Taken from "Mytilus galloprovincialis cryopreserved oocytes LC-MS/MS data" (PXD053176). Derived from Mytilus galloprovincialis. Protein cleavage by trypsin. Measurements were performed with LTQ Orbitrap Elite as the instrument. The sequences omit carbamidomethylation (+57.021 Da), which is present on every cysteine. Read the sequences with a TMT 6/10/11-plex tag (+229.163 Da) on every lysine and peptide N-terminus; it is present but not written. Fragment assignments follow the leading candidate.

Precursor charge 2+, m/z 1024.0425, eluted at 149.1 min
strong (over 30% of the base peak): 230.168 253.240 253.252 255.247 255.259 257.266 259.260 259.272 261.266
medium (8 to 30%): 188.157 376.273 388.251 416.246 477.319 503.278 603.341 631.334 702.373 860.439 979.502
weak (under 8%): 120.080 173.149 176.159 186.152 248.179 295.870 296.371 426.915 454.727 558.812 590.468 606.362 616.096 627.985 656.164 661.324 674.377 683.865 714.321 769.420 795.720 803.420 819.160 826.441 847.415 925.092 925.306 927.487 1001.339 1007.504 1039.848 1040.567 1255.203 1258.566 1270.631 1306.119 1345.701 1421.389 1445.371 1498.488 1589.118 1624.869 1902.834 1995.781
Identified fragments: 120.08 (immonium F); 230.17 (tag ion); 376.27 (y1); 388.25 (a1); 416.25 (b1); 477.32 (y2); 503.28 (b2); 603.34 (a3); 606.36 (y3); 631.33 (b3); 674.38 (a4); 702.37 (b4); 769.42 (y4); 803.42 (b5); 826.44 (y5); 860.44 (b6); 927.49 (y6); 1007.50 (b7); 1040.57 (y7); 1345.70 (y10)
Ranking:
- WSQATGFLTGYETK	99%
Mods: only the fixed ones; Formula: C89[13C]8H145N19[15N]2O27; Error: -6.0 ppm; Cleavages seen: 13 of 13; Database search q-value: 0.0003; Order not shown by the fragments: none